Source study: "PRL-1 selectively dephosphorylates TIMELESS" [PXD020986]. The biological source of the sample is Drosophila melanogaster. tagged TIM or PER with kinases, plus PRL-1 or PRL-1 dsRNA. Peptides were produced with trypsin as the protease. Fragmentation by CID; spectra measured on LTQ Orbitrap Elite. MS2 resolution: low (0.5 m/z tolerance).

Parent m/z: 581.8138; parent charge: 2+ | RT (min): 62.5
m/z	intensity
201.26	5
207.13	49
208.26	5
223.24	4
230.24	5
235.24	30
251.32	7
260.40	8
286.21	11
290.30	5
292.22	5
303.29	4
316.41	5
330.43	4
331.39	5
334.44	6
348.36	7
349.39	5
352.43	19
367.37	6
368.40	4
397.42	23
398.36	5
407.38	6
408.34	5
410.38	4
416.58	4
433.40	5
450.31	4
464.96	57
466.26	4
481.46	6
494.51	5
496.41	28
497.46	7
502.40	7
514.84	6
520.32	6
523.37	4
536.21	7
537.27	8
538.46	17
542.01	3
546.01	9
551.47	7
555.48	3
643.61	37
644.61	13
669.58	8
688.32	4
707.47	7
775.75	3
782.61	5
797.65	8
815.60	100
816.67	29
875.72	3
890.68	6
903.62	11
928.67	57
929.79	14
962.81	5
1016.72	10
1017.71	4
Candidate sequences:
1) SFID(cam)FVHLK, 0.90
Modifications: carbamidomethylation on D4 | Formula: C56H83N13O14 | Error: -4.5 ppm | Matched intensity: 70% | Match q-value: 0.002 | Source protein: Period circadian protein (per, P07663) | Location: 273-281 | Species: Drosophila melanogaster | Precursor neutral mass: 1161.613 Da | Residues whose order the peaks leave open: none
Fragment annotation: y2+ = 260.40, y3+ = 397.42, y4+ = 496.41, y5+ = 643.61, y6+ = 815.60, y7+ = 928.67, y7++ = 464.96, y8++ = 538.46, b2+ = 235.24, b3+ = 348.36, b4+ = 520.32, b7+ = 903.62, b8+ = 1016.72, y6-H2O+ = 797.65, b3-H2O+ = 330.43, b4-H2O+ = 502.40, a2+ = 207.13, y3+ M+1 = 398.36, y4+ M+1 = 497.46, y5+ M+1 = 644.61, y6+ M+1 = 816.67, y7+ M+1 = 929.79, b8+ M+1 = 1017.71